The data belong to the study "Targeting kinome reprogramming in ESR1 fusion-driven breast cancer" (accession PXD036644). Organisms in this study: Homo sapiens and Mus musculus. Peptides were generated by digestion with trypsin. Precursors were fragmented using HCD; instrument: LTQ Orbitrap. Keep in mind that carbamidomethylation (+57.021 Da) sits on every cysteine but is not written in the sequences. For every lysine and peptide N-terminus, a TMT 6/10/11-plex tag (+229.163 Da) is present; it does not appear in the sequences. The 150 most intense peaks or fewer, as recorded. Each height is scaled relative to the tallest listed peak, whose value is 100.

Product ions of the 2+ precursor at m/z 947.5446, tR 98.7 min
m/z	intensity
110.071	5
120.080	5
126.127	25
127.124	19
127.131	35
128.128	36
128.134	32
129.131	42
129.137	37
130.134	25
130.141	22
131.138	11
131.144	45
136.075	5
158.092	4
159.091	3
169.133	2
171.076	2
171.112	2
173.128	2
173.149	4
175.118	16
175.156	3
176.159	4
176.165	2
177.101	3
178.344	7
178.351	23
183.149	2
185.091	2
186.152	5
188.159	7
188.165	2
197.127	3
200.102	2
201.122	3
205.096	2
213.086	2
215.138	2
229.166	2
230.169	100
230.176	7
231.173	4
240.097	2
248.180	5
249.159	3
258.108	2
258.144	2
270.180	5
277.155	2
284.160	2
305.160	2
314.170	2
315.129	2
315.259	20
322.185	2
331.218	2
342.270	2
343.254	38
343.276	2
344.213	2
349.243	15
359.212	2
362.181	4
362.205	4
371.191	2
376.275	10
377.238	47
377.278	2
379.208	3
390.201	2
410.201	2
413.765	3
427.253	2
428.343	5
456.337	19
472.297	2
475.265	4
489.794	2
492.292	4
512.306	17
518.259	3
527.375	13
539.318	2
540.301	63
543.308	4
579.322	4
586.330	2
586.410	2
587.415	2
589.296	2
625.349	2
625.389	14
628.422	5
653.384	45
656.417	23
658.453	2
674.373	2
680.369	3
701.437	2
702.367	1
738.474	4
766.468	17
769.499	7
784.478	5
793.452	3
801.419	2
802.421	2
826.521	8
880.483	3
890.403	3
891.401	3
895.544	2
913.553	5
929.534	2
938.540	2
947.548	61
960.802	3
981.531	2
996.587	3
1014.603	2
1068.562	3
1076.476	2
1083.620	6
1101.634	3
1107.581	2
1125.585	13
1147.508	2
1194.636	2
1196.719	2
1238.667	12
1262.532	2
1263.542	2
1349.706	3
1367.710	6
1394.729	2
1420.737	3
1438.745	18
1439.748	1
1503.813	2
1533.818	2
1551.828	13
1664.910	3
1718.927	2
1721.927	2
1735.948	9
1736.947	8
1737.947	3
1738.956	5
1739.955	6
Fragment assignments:
| m/z | ion |
|---|---|
| 175.118 | y(1) +R |
| 322.185 | y(2) +F |
| 379.208 | y(3) +G |
| 492.292 | y(4) +L |
| 579.322 | y(5) +S |
| 680.369 | y(6) +T |
| 793.452 | y(7) +I |
| 880.483 | y(8) +S |
| 981.531 | y(9) +T |
| 1068.562 | y(10) +S |
| 1125.585 | y(11) +G |
| 1238.667 | y(12) +L |
| 1367.710 | y(13) +E |
| 1438.745 | y(14) +A |
| 1551.828 | y(15) +I |
| 343.254 | b(1) +L |
| 456.337 | b(2) +I |
| 527.375 | b(3) +A |
| 656.417 | b(4) +E |
| 769.499 | b(5) +L |
| 826.521 | b(6) +G |
| 913.553 | b(7) +S |
| 1014.603 | b(8) +T |
| 1101.634 | b(9) +S |
| 158.092 | y(1)-NH3 |
| 305.160 | y(2)-NH3 |
| 362.181 | y(3)-NH3 |
| 475.265 | y(4)-NH3 |
| 1107.581 | y(11)-H2O |
| 1349.706 | y(13)-H2O |
| 1420.737 | y(14)-H2O |
| 1533.818 | y(15)-H2O |
| 895.544 | b(7)-H2O |
| 996.587 | b(8)-H2O |
| 1083.620 | b(9)-H2O |
| 315.259 | a(1) |
| 428.343 | a(2) |
| 628.422 | a(4) |
| 938.540 | precursor-H2O++ |
| 947.548 | precursor++ |
| 258.144 | LGS internal |
| 314.170 | IAE internal |
| 371.191 | AELG internal |
| 427.253 | IAEL internal |
| 120.080 | Imm-F |
| 230.169 | intact tag |
| 126.127 | reporter ion |
| 127.124 | reporter ion |
| 127.131 | reporter ion |
| 128.128 | reporter ion |
| 128.134 | reporter ion |
| 129.131 | reporter ion |
| 129.137 | reporter ion |
| 130.134 | reporter ion |
| 130.141 | reporter ion |
| 131.138 | reporter ion |
| 131.144 | reporter ion |
| 231.173 | intact tag M+1 |
| 1439.748 | y(14) M+1 |
Best candidate: LIAELGSTSITSLGFR
Confidence in the match: confident
Modifications: only the fixed ones; Formula: C82[13C]4H145N20[15N]O26; Calculated monoisotopic mass: 1893.0774 Da; Precursor error: -1.5 ppm; Intensity explained: 62%; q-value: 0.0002; Precursor neutral mass: 1893.075 Da; Residues whose order the peaks leave open: none